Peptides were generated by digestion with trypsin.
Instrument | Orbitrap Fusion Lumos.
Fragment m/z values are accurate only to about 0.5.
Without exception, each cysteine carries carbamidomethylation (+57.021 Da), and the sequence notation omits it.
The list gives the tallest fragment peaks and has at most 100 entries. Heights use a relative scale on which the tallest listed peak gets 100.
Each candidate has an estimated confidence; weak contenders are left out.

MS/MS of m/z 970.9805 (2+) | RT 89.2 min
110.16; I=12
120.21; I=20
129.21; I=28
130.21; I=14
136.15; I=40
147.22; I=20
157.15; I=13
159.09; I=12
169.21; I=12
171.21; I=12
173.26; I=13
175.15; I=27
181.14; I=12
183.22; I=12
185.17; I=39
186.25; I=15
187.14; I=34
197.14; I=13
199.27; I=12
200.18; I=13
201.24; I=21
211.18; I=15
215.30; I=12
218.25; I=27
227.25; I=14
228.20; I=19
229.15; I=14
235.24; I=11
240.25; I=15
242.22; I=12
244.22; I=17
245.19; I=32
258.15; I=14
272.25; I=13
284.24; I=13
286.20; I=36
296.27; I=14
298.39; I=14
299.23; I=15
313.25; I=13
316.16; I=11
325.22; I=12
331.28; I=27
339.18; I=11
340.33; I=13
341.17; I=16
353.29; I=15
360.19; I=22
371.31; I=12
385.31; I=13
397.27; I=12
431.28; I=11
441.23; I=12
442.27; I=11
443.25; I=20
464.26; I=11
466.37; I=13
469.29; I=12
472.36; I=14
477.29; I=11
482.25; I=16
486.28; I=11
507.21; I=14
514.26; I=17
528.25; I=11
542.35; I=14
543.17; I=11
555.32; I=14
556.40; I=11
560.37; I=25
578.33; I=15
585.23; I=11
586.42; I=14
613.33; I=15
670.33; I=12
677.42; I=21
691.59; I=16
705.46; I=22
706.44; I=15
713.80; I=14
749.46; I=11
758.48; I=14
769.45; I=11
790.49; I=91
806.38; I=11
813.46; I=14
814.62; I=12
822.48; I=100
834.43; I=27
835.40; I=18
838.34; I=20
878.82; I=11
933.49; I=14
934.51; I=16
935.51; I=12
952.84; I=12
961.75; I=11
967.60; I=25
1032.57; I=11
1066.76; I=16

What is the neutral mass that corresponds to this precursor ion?
Result 1939.946 Da; calc: (m/z − 1.00728) × 2.

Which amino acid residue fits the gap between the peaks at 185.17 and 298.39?
The two peaks differ by 113.22; this matches leucine or isoleucine (L/I), residue mass 113.08.

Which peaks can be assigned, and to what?
147.22 y1+, 218.25 y2+, 331.28 y3+, 560.37 y5+, 838.34 y7+, 967.60 y8+, 1066.76 y9+, 822.48 y14++, 185.17 b2+, 298.39 b3+, 542.35 b5+, 200.18 y2-H2O+, 313.25 y3-H2O+, 157.15 a2+, 514.26 a5+, 691.59 y6+ or y12-H2O++, 120.21 F immonium

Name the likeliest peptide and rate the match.
LAIPM(ox)DM(ox)AVEFMTQIAK
ID confidence: 0.99
Runners-up: none in contention

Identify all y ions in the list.
y1, y2, y3, y5, y7, y8, y9 and y14.

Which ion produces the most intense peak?
m/z: 822.48 | Ion: y14++ | Description: the last 14 residues (PMDMAVEFMTQIAK), charge 2+

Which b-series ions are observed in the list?
b2, b3 and b5.